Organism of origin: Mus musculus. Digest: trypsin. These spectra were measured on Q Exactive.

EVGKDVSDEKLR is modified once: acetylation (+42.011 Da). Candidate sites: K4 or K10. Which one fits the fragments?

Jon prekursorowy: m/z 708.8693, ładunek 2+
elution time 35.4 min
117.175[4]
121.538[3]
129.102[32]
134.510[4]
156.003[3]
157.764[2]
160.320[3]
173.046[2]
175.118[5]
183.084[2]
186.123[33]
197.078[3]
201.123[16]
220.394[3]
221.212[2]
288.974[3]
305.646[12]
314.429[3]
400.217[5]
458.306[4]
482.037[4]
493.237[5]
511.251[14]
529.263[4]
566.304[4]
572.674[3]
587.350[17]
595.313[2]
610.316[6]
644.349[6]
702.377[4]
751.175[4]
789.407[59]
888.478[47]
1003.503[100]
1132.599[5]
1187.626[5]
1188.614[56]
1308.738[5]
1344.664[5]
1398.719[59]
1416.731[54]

With the modification on K10 there is a fit to y6 at 789.407, y7 at 888.478 and y8 at 1003.503; with it on K4 there is not. The site is K10: EVGKDVSDEK[+42.0106]LR.

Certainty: 0.99
Peak annotations:
175.118	y1
458.306	y3
587.350	y4
702.377	y5
789.407	y6
888.478	y7
1003.503	y8
566.304	y9^2+
1188.614	y10
644.349	y11^2+
529.263	b5
511.251	b5-18
610.316	b6-18
201.123	a2
1416.731	prec
186.123	internal GK
400.217	internal VGKD